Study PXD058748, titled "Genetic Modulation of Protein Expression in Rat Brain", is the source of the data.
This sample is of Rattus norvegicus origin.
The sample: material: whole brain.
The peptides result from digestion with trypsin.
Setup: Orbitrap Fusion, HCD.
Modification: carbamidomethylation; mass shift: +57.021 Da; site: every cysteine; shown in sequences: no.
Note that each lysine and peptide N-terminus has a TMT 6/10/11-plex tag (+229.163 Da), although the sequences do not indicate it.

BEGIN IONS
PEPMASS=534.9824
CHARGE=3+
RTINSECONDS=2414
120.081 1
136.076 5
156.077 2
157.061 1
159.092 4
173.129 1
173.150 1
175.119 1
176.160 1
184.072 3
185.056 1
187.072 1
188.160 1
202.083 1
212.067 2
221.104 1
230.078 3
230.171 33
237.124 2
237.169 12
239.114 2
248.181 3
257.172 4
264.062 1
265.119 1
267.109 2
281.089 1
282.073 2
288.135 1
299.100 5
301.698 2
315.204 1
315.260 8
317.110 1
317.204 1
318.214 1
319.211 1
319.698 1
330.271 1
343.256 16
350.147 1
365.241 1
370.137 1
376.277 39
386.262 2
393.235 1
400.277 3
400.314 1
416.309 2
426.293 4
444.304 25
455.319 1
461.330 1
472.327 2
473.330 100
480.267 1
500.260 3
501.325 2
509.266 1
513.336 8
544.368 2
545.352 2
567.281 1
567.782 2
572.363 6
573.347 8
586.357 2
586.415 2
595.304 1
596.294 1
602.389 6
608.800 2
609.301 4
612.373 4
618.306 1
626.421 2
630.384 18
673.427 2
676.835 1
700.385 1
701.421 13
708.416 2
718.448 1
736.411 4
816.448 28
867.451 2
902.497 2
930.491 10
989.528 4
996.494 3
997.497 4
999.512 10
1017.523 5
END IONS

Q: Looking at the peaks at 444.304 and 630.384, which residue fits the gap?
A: The step is 186.080; tryptophan (W) has residue mass 186.079 and matches it.

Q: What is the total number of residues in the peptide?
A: The peptide is 10 residues long.

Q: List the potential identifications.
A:
- ITWADNSLPK (prob. 99%)

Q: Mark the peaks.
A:
- y1, 376.28
- y2, 473.33
- y2++, 237.17
- y3, 586.42
- b1, 343.26
- b2, 444.30
- b3, 630.38
- b4, 701.42
- b5, 816.45
- b6, 930.49
- b7, 1017.52
- y2-H2O, 455.32
- b2-H2O, 426.29
- b3-H2O, 612.37
- b7-H2O, 999.51
- a1, 315.26
- a2, 416.31
- a3, 602.39
- a4, 673.43
- a6, 902.50
- a7, 989.53
- int(NS-H2O), 184.07
- int(AD), 187.07
- int(NS), 202.08
- int(DN), 230.08
- int(TW), 288.14
- int(DNS-H2O), 299.10
- int(DNS), 317.11
- W immonium, 159.09
- tag ion, 230.17

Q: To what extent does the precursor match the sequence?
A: Theoretical m/z 534.9800; mass error +4.4 ppm.

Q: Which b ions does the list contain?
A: b1, b2, b3, b4, b5, b6 and b7.

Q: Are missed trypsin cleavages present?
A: No site was missed.